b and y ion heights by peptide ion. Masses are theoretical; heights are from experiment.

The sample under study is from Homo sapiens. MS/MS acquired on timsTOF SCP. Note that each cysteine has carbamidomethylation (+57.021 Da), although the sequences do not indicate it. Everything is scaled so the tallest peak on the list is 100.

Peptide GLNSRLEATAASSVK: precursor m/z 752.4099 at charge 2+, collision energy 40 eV
```text
333.213;100% [y3]
420.245;8% [y4]
528.289;62% [b5]
734.404;72% [y8]
770.416;74% [b7]
863.447;47% [y9]
1013.537;10% [b10]
1357.707;29% [b14]
```

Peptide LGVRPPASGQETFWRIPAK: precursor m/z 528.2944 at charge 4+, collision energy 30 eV
```text
315.203;92% [y3]
426.282;64% [b4]
428.287;58% [y4]
574.317;75% [y9^2]
691.425;50% [b7]
710.373;100% [y12^2]
770.467;52% [y6]
842.944;33% [y15^2]
917.536;63% [y7]
1018.583;36% [y8]
```

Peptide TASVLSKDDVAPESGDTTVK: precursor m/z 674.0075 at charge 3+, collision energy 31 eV
```text
260.124;6% [b3]
347.229;1% [y3]
359.193;7% [b4]
401.719;10% [b8^2]
448.277;13% [y4]
459.232;12% [b9^2]
467.230;100% [y9^2]
472.277;5% [b5]
502.748;12% [y10^2]
508.767;5% [b10^2]
544.285;8% [b11^2]
552.283;7% [y11^2]
559.309;4% [b6]
563.304;12% [y5]
620.325;17% [y6]
687.404;2% [b7]
707.357;15% [y7]
729.360;8% [b15^2]
731.357;6% [y14^2]
774.873;14% [y15^2]
802.430;8% [b8]
831.415;15% [y16^2]
836.400;10% [y8]
837.397;3% [b17^2]
880.949;6% [y17^2]
917.457;15% [b9]
924.465;13% [y18^2]
933.452;22% [y9]
937.455;4% [b19^2]
959.984;6% [y19^2]
1004.490;7% [y10]
1016.526;14% [b10]
1087.563;5% [b11]
1103.558;2% [y11]
```

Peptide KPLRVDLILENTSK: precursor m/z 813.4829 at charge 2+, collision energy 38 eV
```text
449.235;87% [y4]
578.278;55% [y5]
691.362;100% [y6]
709.436;73% [b6]
822.520;32% [b7]
935.604;60% [b8]
1291.773;24% [b11]
```

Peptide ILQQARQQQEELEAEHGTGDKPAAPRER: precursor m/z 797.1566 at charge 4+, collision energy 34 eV
```text
462.772;97% [y8^2]
696.361;73% [y13^2]
710.431;29% [b6]
796.400;62% [y15^2]
797.913;100% [b13^2]
917.464;91% [y17^2]
966.548;41% [b8]
1131.541;64% [b20^2]
1352.692;43% [b11]
```

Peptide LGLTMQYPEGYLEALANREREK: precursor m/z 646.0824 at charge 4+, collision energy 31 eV
```text
385.245;43% [b4]
416.225;43% [y6^2]
516.285;25% [b5]
543.804;68% [y9^2]
608.326;47% [y10^2]
644.344;38% [b6]
664.868;96% [y11^2]
746.399;100% [y12^2]
774.910;74% [y13^2]
807.407;44% [b7]
839.431;71% [y14^2]
887.958;70% [y15^2]
902.480;72% [y7]
1033.502;37% [b9]
1090.524;22% [b10]
```

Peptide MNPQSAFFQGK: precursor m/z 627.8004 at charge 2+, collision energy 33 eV
```text
204.134;39% [y2]
246.091;45% [b2]
332.193;54% [y3]
479.261;51% [y4]
558.234;18% [b5]
626.330;100% [y5]
629.271;72% [b6]
697.367;61% [y6]
776.340;29% [b7]
784.399;54% [y7]
912.457;50% [y8]
923.408;29% [b8]
1009.510;92% [y9]
1123.553;16% [y10]
```

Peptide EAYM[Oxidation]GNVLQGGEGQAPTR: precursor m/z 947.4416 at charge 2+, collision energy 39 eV
```text
201.087;100% [b2]
364.150;28% [b3]
373.219;86% [y3]
444.257;35% [y4]
511.186;43% [b4]
568.207;39% [b5]
629.337;40% [y6]
682.250;54% [b6]
758.379;52% [y7]
781.319;46% [b7]
815.401;54% [y8]
872.422;47% [y9]
894.403;39% [b8]
1000.481;45% [y10]
1022.461;24% [b9]
1079.483;31% [b10]
1113.565;10% [y11]
1383.698;23% [y14]
```

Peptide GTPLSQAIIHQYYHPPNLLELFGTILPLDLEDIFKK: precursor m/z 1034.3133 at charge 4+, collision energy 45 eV
```text
275.208;100% [y2]
650.387;25% [y5]
655.349;68% [b12^2]
881.509;45% [b9]
1052.601;52% [y18^2]
1217.678;58% [y10]
1295.676;55% [b23^2]
```

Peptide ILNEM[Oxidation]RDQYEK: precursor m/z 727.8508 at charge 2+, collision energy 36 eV
```text
276.155;100% [y2]
439.219;98% [y3]
470.261;22% [b4]
567.277;77% [y4]
773.397;50% [b6]
888.424;71% [b7]
1016.483;86% [b8]
1114.483;38% [y8]
1308.589;77% [b10]
```